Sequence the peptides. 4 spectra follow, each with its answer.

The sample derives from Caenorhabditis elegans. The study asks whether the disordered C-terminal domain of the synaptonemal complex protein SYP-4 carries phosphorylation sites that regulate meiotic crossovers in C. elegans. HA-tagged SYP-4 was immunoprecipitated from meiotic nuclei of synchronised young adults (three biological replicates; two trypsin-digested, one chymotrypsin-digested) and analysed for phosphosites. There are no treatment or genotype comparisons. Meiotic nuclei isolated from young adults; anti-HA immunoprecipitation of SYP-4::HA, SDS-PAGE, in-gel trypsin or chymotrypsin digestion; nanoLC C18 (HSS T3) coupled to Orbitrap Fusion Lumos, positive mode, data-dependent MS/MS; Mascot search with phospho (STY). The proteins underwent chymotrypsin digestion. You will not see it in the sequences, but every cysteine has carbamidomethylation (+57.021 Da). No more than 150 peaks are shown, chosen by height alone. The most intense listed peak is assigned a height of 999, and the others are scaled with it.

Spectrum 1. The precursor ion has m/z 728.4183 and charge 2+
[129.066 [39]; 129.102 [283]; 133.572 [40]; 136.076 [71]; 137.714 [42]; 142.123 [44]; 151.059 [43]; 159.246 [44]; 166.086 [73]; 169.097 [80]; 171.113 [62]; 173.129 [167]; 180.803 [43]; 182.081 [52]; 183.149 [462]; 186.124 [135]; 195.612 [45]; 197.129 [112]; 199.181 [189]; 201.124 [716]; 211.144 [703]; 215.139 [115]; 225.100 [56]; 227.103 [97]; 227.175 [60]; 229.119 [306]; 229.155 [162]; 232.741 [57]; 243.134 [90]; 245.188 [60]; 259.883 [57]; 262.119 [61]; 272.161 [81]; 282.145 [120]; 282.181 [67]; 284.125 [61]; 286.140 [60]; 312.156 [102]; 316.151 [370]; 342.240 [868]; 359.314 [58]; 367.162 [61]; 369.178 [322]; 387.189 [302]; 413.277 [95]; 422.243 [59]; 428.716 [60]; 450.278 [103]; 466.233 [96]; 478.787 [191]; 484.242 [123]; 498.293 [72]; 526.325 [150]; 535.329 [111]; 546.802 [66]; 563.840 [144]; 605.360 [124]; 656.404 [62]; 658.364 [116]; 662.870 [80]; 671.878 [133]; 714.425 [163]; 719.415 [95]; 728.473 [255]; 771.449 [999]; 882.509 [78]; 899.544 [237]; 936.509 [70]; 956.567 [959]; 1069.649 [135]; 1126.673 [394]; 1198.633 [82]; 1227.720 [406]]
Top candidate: DLTGLGKGGANIARL
Est. probability: 99%
Other candidates: none
Matched peaks: 714.425 (y7+) | 771.449 (y8+) | 899.544 (y9+) | 450.278 (y9++) | 956.567 (y10+) | 478.787 (y10++) | 1069.649 (y11+) | 535.329 (y11++) | 1126.673 (y12+) | 563.840 (y12++) | 1227.720 (y13+) | 229.119 (b2+) | 387.189 (b4+) | 662.870 (b14++) | 882.509 (y9-NH3+) | 605.360 (y13-H2O++) | 312.156 (b3-H2O+) | 369.178 (b4-H2O+) | 484.242 (b11-NH3++) | 201.124 (a2+) | 719.415 (parent-H2O++) | 129.066 (int(GA)) | 171.113 (int(GL)) | 186.124 (int(GK)) | 197.129 (int(LT-H2O)) | 215.139 (int(LT)) | 272.161 (int(LTG))

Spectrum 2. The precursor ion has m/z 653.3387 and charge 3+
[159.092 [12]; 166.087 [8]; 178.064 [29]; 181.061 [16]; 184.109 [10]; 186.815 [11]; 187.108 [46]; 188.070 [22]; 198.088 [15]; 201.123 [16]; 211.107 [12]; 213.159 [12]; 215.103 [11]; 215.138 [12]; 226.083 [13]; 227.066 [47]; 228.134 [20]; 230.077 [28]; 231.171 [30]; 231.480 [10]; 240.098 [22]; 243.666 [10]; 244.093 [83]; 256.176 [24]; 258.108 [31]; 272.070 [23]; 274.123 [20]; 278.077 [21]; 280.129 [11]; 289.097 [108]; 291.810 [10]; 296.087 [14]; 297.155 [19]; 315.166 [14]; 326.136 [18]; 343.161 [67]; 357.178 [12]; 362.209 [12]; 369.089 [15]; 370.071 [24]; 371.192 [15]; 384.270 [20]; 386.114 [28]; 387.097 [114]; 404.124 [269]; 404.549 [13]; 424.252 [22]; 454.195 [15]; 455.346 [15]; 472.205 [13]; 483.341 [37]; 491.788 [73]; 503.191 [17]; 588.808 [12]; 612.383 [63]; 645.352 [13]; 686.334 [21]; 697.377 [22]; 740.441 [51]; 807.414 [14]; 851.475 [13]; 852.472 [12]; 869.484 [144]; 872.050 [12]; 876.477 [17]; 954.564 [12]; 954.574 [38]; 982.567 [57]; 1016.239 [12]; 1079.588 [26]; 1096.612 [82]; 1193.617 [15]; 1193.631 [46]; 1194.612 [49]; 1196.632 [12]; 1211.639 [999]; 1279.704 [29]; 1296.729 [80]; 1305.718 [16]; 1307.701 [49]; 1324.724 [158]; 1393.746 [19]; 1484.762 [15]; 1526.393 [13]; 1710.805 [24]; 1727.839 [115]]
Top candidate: RVKVEQELNDICQDVL
Est. probability: 99%
Other candidates: none
Matched peaks: 231.171 (y2+) | 256.176 (b2+) | 384.270 (b3+) | 483.341 (b4+) | 612.383 (b5+) | 740.441 (b6+) | 869.484 (b7+) | 982.567 (b8+) | 491.788 (b8++) | 1096.612 (b9+) | 1211.639 (b10+) | 1324.724 (b11+) | 1484.762 (b12+) | 1727.839 (b14+) | 213.159 (y2-H2O+) | 362.209 (b6-NH3++) | 851.475 (b7-H2O+) | 1079.588 (b9-NH3+) | 1193.631 (b10-H2O+) | 1194.612 (b10-NH3+) | 1307.701 (b11-NH3+) | 1710.805 (b14-NH3+) | 455.346 (a4+) | 954.574 (a8+) | 1296.729 (a11+) | 187.108 (int(DV-CO)) | 215.103 (int(DV)) | 228.134 (int(LN)) | 230.077 (int(ND)) | 240.098 (int(EQ-H2O)) | 244.093 (int(QD)) | 258.108 (int(EQ)) | 274.123 (int(IC)) | 289.097 (int(CQ)) | 343.161 (int(LND)) | 357.178 (int(VEQ)) | 371.192 (int(QEL)) | 404.124 (int(CQD)) | 472.205 (int(ELND)) | 503.191 (int(NDIC)) | 852.472 (b7-H2O+ iso1)

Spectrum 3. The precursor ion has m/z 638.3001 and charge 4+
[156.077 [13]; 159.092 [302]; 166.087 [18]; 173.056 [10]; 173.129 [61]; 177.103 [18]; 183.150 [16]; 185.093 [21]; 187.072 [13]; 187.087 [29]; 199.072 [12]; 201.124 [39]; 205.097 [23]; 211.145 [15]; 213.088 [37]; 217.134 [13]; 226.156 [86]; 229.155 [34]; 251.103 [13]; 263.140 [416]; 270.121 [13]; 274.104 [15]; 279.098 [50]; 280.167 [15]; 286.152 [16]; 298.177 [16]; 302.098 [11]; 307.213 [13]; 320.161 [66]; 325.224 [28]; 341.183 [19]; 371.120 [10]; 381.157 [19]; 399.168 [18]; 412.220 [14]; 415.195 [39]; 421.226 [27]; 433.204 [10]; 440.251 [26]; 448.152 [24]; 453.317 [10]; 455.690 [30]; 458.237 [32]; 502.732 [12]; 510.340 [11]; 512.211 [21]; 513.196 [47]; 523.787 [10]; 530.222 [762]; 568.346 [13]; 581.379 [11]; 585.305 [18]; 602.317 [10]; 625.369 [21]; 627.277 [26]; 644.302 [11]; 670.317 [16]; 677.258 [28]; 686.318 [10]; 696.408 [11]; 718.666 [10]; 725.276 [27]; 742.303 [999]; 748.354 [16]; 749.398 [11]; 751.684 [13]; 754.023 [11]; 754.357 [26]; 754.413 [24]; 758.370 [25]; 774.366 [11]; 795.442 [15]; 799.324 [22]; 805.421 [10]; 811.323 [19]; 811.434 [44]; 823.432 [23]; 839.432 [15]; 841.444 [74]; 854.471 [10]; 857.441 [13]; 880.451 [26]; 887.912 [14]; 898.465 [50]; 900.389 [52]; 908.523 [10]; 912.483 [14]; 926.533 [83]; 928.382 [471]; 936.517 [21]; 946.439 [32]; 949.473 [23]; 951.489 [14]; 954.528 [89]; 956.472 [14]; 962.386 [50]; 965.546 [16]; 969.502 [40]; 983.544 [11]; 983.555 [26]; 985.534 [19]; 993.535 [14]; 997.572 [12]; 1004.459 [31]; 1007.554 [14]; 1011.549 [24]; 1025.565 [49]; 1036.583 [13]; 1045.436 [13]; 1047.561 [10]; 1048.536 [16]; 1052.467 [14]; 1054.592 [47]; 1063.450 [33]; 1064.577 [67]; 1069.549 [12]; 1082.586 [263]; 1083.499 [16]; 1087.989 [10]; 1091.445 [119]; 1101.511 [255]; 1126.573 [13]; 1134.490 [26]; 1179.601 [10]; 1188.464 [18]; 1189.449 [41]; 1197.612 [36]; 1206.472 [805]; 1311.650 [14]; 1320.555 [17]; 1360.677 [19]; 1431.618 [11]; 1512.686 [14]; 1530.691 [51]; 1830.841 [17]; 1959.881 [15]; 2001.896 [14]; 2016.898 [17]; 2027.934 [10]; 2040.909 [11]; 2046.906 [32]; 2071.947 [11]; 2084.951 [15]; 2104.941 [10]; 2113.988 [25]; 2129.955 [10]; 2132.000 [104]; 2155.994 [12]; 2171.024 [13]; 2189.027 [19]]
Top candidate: REEDPDWYDPKVKDGESLAGPF
Est. probability: 99%
Other candidates: none
Matched peaks: 166.087 (y1+) | 263.140 (y2+) | 320.161 (y3+) | 286.152 (b2+) | 415.195 (b3+) | 530.222 (b4+) | 627.277 (b5+) | 742.303 (b6+) | 928.382 (b7+) | 1091.445 (b8+) | 1206.472 (b9+) | 1431.618 (b11+) | 1530.691 (b12+) | 1830.841 (b15+) | 1959.881 (b16+) | 2046.906 (b17+) | 512.211 (b4-H2O+) | 513.196 (b4-NH3+) | 725.276 (b6-NH3+) | 455.690 (b7-H2O++) | 1188.464 (b9-H2O+) | 1189.449 (b9-NH3+) | 1512.686 (b12-H2O+) | 900.389 (a7+) | 1063.450 (a8+) | 173.056 (int(DG)) | 173.129 (int(SL-CO)) | 185.093 (int(DP-CO)) | 187.072 (int(GE)) | 201.124 (int(SL)) | 213.088 (int(DP)) | 226.156 (int(PK)) | 251.103 (int(YD-CO)) | 274.104 (int(GES)) | 279.098 (int(YD)) | 302.098 (int(DGE)) | 325.224 (int(PKV)) | 341.183 (int(DPK)) | 399.168 (int(PDW)) | 440.251 (int(DPKV)) | 453.317 (int(PKVK)) | 568.346 (int(PKVKD)) | 625.369 (int(PKVKDG)) | 677.258 (int(PDWYD)) | 159.092 (imm(W))

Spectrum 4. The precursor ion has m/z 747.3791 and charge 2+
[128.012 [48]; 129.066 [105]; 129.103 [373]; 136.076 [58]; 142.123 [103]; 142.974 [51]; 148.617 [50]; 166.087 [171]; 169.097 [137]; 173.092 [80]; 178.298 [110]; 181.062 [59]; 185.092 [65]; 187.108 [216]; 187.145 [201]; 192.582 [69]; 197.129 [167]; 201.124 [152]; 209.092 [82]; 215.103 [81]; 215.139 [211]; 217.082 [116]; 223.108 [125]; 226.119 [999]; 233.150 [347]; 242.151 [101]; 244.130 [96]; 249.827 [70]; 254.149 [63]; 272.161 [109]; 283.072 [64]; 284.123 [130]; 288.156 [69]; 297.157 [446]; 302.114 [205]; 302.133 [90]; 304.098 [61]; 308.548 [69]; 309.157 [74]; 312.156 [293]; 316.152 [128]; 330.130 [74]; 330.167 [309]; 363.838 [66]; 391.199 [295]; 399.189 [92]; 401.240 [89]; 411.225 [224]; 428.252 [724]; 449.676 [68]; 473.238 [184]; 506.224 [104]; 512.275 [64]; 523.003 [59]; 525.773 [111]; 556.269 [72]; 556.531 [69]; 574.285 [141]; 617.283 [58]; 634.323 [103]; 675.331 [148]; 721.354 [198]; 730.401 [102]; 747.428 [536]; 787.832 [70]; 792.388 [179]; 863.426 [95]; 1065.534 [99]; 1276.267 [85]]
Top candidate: LTDVTTAASKDPAGF
Est. probability: 99%
Other candidates: none
Matched peaks: 166.087 (y1+) | 223.108 (y2+) | 391.199 (y4+) | 506.224 (y5+) | 634.323 (y6+) | 721.354 (y7+) | 792.388 (y8+) | 863.426 (y9+) | 215.139 (b2+) | 330.167 (b3+) | 574.285 (y12-NH3++) | 197.129 (b2-H2O+) | 312.156 (b3-H2O+) | 411.225 (b4-H2O+) | 512.275 (b5-H2O+) | 187.145 (a2+) | 226.119 (int(PAG)) | 244.130 (int(TAA)) | 284.123 (int(DPA)) | 316.152 (int(TDV))